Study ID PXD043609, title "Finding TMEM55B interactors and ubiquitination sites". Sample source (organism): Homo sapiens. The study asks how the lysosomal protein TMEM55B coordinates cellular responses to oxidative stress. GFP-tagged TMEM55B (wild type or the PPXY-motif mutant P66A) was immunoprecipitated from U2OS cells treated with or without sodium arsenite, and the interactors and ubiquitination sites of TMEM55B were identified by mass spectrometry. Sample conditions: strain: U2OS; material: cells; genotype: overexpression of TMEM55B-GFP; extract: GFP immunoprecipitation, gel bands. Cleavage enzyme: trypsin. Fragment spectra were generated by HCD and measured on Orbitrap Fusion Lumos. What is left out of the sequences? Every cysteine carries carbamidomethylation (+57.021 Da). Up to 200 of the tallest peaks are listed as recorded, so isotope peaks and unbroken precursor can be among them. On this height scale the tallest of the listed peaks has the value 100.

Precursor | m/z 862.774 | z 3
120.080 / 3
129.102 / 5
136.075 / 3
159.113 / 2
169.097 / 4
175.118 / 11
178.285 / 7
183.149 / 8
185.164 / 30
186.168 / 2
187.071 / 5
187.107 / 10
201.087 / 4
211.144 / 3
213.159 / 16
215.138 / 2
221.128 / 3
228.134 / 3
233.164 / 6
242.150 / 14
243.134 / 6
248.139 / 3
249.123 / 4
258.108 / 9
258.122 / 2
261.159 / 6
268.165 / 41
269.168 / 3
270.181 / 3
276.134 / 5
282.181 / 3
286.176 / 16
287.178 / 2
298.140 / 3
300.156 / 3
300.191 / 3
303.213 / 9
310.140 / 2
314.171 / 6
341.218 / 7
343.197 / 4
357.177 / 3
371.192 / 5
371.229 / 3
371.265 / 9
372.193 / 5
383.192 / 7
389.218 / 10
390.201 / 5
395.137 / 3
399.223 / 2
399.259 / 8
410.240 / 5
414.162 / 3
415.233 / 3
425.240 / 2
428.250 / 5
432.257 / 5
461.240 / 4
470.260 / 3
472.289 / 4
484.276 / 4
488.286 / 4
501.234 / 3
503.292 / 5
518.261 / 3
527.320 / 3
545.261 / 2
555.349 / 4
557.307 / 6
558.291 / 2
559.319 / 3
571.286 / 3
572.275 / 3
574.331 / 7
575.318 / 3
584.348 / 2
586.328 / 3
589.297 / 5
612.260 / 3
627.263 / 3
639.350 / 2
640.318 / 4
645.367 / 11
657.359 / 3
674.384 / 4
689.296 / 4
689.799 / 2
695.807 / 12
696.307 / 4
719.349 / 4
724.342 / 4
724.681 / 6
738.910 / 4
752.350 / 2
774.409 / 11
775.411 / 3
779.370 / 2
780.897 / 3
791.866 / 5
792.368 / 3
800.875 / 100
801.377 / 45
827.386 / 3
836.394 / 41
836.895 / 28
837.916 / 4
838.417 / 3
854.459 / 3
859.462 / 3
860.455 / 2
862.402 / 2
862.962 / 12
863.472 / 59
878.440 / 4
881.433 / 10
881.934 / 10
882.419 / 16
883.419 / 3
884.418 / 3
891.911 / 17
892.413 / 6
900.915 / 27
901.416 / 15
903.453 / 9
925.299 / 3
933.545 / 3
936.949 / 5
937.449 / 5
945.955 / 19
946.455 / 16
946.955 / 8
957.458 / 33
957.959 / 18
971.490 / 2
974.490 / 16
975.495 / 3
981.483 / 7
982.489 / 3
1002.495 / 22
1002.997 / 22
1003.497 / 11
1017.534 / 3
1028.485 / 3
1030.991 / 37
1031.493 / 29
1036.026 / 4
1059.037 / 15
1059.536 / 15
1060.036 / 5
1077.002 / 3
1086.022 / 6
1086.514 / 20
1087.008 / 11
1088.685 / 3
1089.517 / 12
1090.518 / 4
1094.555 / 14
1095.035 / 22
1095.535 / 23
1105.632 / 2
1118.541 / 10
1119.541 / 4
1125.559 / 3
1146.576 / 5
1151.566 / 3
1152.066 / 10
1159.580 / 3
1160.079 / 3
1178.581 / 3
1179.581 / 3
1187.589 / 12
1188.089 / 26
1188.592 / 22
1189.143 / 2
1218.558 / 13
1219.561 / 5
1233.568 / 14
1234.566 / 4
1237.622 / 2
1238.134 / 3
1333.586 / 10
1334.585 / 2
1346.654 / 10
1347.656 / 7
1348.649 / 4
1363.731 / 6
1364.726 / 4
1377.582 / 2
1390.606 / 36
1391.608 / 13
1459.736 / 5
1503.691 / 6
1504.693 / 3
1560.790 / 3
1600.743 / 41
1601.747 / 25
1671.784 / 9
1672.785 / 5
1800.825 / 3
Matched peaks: 175.118 y1 +R, 472.289 y4 +PSL, 559.319 y5 +S, 719.349 y6 +C, 882.419 y7 +Y, 981.483 y8 +V, 1118.541 y9 +H, 1233.568 y10 +D, 1346.654 y11 +I, 1459.736 y12 +I, 1560.790 y13 +T, 780.897 y13++, 837.916 y14++ +N, 881.433 y15++ +S, 945.955 y16++ +E, 1002.495 y17++ +L, 1059.037 y18++ +L, 1094.555 y19++ +A, 1187.589 y21++ +GE, 213.159 b2 +LV, 270.181 b3 +G, 399.223 b4 +E, 470.260 b5 +A, 228.134 y4-NH3++, 936.949 y16-H2O++, 1178.581 y21-H2O++, 185.164 a2, 371.229 a4, 258.108 internal GEA, 314.171 internal EAL, 357.177 internal VGEA, 371.192 internal GEAL, 136.075 imm Y, 186.168 a2 isotope, 838.417 y14++ isotope, 881.934 y15++ isotope, 883.419 y7 isotope, 884.418 y7 2nd isotope, 937.449 y16-H2O++ isotope, 946.455 y16++ isotope, 946.955 y16++ 2nd isotope, 982.489 y8 isotope, 1002.997 y17++ isotope, 1003.497 y17++ 2nd isotope, 1059.536 y18++ isotope, 1060.036 y18++ 2nd isotope, 1119.541 y9 isotope, 1188.089 y21++ isotope, 1188.592 y21++ 2nd isotope, 1234.566 y10 isotope, 1347.656 y11 isotope, 1348.649 y11 2nd isotope
Best match: LVGEALLESNTIIDHVYCSPSLR (prob. 90%)
Mods: only the fixed ones
Theoretical neutral mass: 2585.3159 Da
Matched intensity: 26%
Bond coverage: 19 of 22
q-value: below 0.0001
Protein: Ubiquitin-associated and SH3 domain-containing protein B (UBASH3B, Q8TF42)